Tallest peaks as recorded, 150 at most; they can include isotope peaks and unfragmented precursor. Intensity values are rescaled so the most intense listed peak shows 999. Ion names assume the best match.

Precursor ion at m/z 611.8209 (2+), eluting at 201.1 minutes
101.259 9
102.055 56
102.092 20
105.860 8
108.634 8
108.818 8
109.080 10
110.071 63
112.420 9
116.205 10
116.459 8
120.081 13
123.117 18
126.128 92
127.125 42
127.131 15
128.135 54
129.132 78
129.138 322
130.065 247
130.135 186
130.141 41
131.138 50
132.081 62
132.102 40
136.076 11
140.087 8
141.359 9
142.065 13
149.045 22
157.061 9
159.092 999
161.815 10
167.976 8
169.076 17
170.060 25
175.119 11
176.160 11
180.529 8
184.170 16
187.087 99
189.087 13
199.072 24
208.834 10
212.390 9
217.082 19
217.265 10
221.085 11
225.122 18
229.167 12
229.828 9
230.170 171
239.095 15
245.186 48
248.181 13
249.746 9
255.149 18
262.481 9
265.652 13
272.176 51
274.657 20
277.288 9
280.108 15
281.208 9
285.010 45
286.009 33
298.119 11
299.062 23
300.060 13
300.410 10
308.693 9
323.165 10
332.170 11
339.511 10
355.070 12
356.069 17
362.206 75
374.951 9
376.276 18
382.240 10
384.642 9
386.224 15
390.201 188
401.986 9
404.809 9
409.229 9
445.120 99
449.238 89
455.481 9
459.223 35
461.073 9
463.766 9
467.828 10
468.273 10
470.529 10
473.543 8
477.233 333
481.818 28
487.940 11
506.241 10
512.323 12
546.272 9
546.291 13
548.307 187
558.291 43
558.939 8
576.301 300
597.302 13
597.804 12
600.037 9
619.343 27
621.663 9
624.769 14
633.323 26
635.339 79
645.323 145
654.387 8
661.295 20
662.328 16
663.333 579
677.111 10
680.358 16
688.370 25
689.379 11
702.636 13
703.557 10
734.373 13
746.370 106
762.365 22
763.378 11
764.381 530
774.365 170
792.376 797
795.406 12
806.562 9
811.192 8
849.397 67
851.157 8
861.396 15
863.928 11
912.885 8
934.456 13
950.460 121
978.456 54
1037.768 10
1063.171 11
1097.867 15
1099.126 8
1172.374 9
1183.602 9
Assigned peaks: 132.10: y1; 245.19: y2; 390.20: b1; 477.23: b2; 576.30: b3; 663.33: b4; 792.38: b5; 978.46: b6; 459.22: b2-H2O; 558.29: b3-H2O; 645.32: b4-H2O; 774.37: b5-H2O; 362.21: a1; 449.24: a2; 548.31: a3; 635.34: a4; 764.38: a5; 950.46: a6; 189.09: int SE-CO; 199.07: int SE-H2O; 217.08: int SE; 102.06: imm(E); 159.09: imm(W); 230.17: cleaved tag; 126.13: reporter ion; 127.13: reporter ion; 127.13: reporter ion; 128.14: reporter ion; 129.13: reporter ion; 129.14: reporter ion; 130.14: reporter ion; 130.14: reporter ion; 131.14: reporter ion
Sequences that fit:
1. [TMT6plex]-C[Carbamidomethyl]SVSEWII 99%
Mods: a TMT 6/10/11-plex tag on the N-terminus and carbamidomethylation on C1
Formula: C52[13C]4H88N11[15N]O16S
Calculated mass: 1221.6267 Da
Error: +0.5 ppm
Explained intensity: 73%
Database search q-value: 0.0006
Protein match: Beta-microseminoprotein (MSMB, P08118)
Species: Homo sapiens
Residues whose order the peaks leave open: none

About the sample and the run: Sample: Homo sapiens. Experimental condition: material: seminal plasma. Protein cleavage by trypsin. How were the spectra acquired? On LTQ Orbitrap Velos, using HCD.